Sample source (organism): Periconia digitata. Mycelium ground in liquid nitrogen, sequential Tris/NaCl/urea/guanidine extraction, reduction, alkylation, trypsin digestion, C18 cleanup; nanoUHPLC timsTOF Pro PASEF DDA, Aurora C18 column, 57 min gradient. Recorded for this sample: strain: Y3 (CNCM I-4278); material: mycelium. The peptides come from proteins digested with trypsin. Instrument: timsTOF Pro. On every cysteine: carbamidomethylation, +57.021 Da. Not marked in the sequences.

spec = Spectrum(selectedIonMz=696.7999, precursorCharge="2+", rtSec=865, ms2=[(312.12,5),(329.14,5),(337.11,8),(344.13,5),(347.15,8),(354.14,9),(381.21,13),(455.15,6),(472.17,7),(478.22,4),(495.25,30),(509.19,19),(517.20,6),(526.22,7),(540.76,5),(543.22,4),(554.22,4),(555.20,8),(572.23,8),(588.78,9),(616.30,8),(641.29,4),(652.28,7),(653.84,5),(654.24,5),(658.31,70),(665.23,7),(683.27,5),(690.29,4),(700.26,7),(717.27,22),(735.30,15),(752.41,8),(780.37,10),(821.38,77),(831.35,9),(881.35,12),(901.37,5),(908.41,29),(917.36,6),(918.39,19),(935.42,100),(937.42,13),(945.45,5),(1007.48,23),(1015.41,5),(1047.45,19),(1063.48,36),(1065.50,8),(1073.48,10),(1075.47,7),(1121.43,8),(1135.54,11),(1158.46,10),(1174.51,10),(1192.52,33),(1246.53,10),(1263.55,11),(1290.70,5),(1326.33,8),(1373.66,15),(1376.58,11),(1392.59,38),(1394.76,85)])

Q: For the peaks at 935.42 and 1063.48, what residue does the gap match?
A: Gap 128.06: glutamine (Q), residue mass 128.06.

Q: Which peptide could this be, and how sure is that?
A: EAEQNYYNYAK
Chance of being right: 99%

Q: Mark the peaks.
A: y7 at 935.42, y6 at 821.38, y5 at 658.31, prec at 1392.59, y8 at 1063.48, y9 at 1192.52, y4 at 495.25, b6-18 at 717.27, y7-17 at 918.39, b6 at 735.30, y3 at 381.21, y10 at 1263.55, y10-17 at 1246.53, y9-18 at 1174.51, b5-17 at 555.20, b5 at 572.23, b3-18 at 312.12, y4-17 at 478.22, y5-17 at 641.29, b5-18 at 554.22

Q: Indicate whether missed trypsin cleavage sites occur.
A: Missed cleavages: none.